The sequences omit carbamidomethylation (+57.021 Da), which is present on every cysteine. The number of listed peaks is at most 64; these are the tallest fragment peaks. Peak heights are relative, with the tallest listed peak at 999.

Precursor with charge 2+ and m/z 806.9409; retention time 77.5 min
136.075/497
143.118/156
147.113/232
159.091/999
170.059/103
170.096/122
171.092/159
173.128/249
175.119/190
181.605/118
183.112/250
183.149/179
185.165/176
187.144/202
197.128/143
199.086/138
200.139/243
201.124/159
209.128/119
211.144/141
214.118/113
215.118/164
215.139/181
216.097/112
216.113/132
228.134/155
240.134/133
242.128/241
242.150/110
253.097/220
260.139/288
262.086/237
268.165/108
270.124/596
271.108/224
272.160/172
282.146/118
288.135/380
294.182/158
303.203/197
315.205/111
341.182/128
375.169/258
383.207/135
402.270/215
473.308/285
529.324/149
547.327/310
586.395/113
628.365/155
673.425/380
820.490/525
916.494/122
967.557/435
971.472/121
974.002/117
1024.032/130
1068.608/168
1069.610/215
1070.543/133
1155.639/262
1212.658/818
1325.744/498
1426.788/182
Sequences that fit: {"WTLGSTFFSLAVGVK": 0.99}
Monoisotopic mass: 1611.8661 Da | Bond coverage: 13 of 14 | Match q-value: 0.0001
Peak labels: {"y(1)": 147.113, "y(3)": 303.203, "y(4)": 402.270, "y(5)": 473.308, "y(6)": 586.395, "y(7)": 673.425, "y(8)": 820.490, "y(9)": 967.557, "y(10)": 1068.608, "y(11)": 1155.639, "y(12)": 1212.658, "y(13)": 1325.744, "y(14)": 1426.788, "b(2)": 288.135, "b(2)-H2O": 270.124, "b(3)-H2O": 383.207, "a(2)": 260.139, "int SL-CO": 173.128, "int SL-H2O": 183.112, "int TL-CO": 187.144, "int TL-H2O": 197.128, "int SL": 201.124, "int TL": 215.139, "int AVG": 228.134, "int TLG": 272.160, "W immonium": 159.091, "y(10) 13C": 1069.610}

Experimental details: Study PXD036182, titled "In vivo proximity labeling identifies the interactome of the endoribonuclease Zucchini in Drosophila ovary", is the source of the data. Taxonomy: Drosophila melanogaster. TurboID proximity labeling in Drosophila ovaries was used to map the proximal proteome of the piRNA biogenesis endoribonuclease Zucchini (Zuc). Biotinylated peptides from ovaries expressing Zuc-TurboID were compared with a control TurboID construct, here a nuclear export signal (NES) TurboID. The digestion used trypsin. For these measurements the instrument was Orbitrap Eclipse and fragmentation was done by HCD.